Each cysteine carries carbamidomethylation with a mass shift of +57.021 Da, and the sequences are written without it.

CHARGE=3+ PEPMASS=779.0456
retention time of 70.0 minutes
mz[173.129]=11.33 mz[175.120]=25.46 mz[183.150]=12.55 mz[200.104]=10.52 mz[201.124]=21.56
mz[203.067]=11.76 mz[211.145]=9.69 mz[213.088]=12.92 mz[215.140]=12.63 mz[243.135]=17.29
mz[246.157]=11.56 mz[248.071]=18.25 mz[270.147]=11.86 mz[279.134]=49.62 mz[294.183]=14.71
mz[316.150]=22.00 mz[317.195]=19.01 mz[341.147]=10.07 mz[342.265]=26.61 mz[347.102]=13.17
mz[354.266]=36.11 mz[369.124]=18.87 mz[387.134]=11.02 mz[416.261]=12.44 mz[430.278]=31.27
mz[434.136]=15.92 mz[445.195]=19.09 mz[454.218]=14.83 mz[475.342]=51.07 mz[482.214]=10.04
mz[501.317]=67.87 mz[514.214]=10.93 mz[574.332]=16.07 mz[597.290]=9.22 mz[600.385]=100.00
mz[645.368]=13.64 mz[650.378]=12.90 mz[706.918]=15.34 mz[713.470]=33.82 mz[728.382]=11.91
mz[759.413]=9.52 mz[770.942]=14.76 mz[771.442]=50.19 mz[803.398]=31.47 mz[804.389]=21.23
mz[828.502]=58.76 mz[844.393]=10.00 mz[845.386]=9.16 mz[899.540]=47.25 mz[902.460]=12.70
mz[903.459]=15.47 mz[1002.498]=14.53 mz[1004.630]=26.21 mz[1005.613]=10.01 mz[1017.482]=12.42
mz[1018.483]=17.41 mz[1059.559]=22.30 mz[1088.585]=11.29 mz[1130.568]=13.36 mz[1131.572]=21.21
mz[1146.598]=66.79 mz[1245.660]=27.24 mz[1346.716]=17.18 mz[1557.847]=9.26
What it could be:
1. SDIESSCPLTVSCADIVALAAR, 99%
Formula: C96H163N27O36S2 | Precursor error: -2.0 ppm | Bonds covered: 17 of 21 | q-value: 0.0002 | Neutral mass: 2334.115 Da
Annotated peaks: 175.120 = y1; 246.157 = y2; 317.195 = y3; 430.278 = y4; 501.317 = y5; 600.385 = y6; 713.470 = y7; 828.502 = y8; 899.540 = y9; 1059.559 = y10; 1146.598 = y11; 1245.660 = y12; 1346.716 = y13; 902.460 = y17²⁺; 203.067 = b2; 316.150 = b3; 445.195 = b4; 514.214 = b5-H2O; 173.129 = int(TV-CO); 183.150 = int(PL-CO); 201.124 = int(TV); 211.145 = int(PL); 215.140 = int(LT); 243.135 = int(IE); 248.071 = int(SC); 347.102 = int(CAD); 434.136 = int(SCAD)

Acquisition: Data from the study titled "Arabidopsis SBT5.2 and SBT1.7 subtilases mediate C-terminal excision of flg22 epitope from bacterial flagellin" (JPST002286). The study sought Arabidopsis apoplastic proteases that cleave bacterial flagellin at the C-terminus of the flg22 epitope. Proteins secreted into submerged culture medium were separated by native two-dimensional electrophoresis, active gel pieces were found with a fluorescence-quenching substrate and identified by in-gel digestion proteomics. Flagellin digests made with medium from wild-type and subtilase mutant plants were compared, and the leaf apoplast proteome was compared with the submerged culture medium proteome. Recorded for this sample: organism: Arabidopsis thaliana; strain: Columbia; material: submerged culture medium; genotype: wild type; medium: B5 liquid medium with 1% sucrose; extract: Lys-C/trypsin digest. Peptides were generated by digestion with trypsin. Fragmentation by HCD; spectra measured on Q Exactive.